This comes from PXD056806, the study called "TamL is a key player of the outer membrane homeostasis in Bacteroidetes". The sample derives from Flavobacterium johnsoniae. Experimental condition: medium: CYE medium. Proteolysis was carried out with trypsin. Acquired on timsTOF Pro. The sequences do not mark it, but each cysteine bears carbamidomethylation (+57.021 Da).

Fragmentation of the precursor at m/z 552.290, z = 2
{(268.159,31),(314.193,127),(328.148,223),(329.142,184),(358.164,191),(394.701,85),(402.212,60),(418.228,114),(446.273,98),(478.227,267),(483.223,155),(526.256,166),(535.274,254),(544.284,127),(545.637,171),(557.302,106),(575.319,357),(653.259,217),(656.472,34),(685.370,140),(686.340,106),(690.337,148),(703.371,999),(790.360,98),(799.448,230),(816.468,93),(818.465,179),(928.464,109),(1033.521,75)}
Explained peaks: 446.27 -> y4 | 557.30 -> y5-18 | 575.32 -> y5 | 685.37 -> y6-18 | 686.34 -> y6-17 | 703.37 -> y6 | 816.47 -> y7 | 928.46 -> y8-17
Likeliest peptide: ASELQEAVTR - 90%
Molecular formula: C45H78N14O18
Theoretical neutral mass: 1102.5619 Da
Bond coverage: 4 of 9
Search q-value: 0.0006
Neutral mass: 1102.565 Da